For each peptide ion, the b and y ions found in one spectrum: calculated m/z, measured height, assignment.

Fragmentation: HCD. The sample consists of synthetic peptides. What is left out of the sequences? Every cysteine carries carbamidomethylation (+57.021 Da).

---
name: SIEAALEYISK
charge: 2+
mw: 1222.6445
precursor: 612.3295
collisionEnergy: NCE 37
x: [147.1128, 201.1234, 234.1448, 330.1660, 347.2289, 376.7131, 401.2031, 472.2402, 510.2922, 585.3243, 639.3348, 752.4189, 823.4560, 877.4302, 894.4931, 1023.5357]
i: [18, 100, 81, 28, 51, 2, 8, 5, 55, 2, 37, 24, 27, 2, 30, 42]
assignment: ["y1", "b2", "y2", "b3", "y3", "y6^2", "b4", "b5", "y4", "b6", "y5", "y6", "y7", "b8", "y8", "y9"]

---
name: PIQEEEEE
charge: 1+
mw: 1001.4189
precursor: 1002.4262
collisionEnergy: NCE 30
x: [148.0604, 211.1441, 277.1030, 339.2027, 468.2453, 597.2878, 726.3304, 792.2894, 855.3730]
i: [5, 43, 7, 100, 66, 47, 39, 10, 19]
assignment: ["y1", "b2", "y2", "b3", "b4", "b5", "b6", "y6", "b7"]

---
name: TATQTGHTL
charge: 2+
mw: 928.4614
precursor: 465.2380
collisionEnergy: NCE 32
x: [132.1019, 173.0921, 233.1496, 274.1397, 370.2085, 427.2299, 528.2776, 656.3362, 757.3839]
i: [13, 100, 22, 13, 29, 24, 67, 17, 71]
assignment: ["y1", "b2", "y2", "b3", "y3", "y4", "y5", "y6", "y7"]